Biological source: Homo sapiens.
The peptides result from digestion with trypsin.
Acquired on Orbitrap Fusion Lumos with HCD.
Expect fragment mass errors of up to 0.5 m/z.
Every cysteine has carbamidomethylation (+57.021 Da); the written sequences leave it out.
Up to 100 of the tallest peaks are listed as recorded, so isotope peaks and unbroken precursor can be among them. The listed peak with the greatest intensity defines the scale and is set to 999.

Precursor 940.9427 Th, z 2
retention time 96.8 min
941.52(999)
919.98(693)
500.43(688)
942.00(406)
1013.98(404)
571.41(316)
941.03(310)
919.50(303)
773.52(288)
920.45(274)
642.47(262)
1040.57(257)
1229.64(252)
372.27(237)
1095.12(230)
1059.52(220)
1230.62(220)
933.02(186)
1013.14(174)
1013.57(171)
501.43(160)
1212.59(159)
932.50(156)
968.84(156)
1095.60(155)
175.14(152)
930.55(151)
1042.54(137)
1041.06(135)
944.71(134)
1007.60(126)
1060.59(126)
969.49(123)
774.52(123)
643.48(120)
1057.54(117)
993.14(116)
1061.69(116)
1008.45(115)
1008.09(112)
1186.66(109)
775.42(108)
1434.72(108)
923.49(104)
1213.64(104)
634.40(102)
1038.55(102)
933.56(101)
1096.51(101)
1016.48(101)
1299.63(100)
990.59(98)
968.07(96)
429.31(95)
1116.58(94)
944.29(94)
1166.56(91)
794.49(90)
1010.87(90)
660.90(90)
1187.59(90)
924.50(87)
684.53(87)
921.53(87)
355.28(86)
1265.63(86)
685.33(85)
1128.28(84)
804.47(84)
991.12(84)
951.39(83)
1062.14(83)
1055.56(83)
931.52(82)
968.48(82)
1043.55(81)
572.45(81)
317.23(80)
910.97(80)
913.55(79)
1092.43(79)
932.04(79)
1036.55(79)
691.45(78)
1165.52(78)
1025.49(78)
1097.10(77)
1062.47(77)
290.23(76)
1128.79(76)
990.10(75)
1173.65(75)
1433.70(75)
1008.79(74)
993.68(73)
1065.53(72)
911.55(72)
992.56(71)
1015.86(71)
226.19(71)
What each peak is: 175.14 -> y1, 290.23 -> y2, 500.43 -> y4, 571.41 -> y5, 642.47 -> y6, 773.52 -> y7, 930.55 -> y8, 1059.52 -> y9, 1229.64 -> y11, 1433.70 -> y13, 317.23 -> b4, 951.39 -> b10, 913.55 -> y8-NH3, 1042.54 -> y9-NH3, 634.40 -> b7-H2O, 804.47 -> b9-H2O, 932.04 -> precursor-H2O^2+, 501.43 -> y4 iso1, 572.45 -> y5 iso1, 643.48 -> y6 iso1, 774.52 -> y7 iso1, 931.52 -> y8 iso1, 1043.55 -> y9-NH3 iso1, 1060.59 -> y9 iso1, 1230.62 -> y11 iso1
Peptide candidates:
* MGAGMGFGLER[+0.9840]MAAPIDR (prob. 0.90)
Modifications: citrullination on R11
Chemical formula: C79H129N23O24S3
Monoisotopic mass: 1879.8743 Da
Precursor mass error: -1.8 ppm
From protein: Heterogeneous nuclear ribonucleoprotein M (HNRNPM, P52272)
Position in protein: 486-503
Observed mass: 1879.871 Da
Residues whose order the peaks leave open: M1-G4, G6-F7, G8-L9, P15-I16